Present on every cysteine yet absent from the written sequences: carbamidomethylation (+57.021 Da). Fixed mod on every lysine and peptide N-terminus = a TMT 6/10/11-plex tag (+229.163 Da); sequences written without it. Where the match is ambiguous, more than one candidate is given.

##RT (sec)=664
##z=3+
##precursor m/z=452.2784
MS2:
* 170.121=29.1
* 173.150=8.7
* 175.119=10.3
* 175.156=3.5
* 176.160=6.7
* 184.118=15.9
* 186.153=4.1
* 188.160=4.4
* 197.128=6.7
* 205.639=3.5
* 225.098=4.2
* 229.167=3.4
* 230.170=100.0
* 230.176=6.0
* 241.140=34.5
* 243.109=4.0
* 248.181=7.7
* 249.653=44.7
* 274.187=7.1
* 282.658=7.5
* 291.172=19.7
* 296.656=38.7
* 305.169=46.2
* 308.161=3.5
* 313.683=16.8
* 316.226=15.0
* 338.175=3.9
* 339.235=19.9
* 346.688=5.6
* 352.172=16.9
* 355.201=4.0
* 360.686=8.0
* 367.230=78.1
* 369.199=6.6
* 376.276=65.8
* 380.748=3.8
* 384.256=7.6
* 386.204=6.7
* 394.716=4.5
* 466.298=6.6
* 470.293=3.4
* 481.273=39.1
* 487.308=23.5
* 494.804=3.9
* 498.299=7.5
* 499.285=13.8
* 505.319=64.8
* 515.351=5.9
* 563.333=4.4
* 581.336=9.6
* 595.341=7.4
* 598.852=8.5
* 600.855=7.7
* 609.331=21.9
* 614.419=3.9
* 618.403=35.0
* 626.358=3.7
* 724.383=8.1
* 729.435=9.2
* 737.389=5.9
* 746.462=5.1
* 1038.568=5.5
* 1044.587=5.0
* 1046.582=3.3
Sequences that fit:
#1 HVEEVRK | strong
Theoretical neutral mass: 1353.8134 Da; Precursor mass error: -0.0 ppm; Precursor neutral mass: 1353.813 Da; Order not fixed by the main ion series: V5-R6
Fragment matches:
184.118	b1++
230.170	intact tag
316.226	y3++
339.235	a1
367.230	b1
376.276	y1
380.748	y4++
466.298	b2
481.273	b6-H2O++
494.804	y6++
515.351	y2-NH3
595.341	b3
614.419	y3-NH3
724.383	b4
Another precursor seems to contribute: HNQQLEK (3+, m/z 452.27): y2 505.319, b3 609.331, y3 618.403, b4 737.389, y4 746.462

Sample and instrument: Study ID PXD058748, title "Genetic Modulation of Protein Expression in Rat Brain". The sample was sourced from Rattus norvegicus. Sample details: material: whole brain. Enzyme: trypsin. Spectra from Orbitrap Fusion, fragmentation method HCD.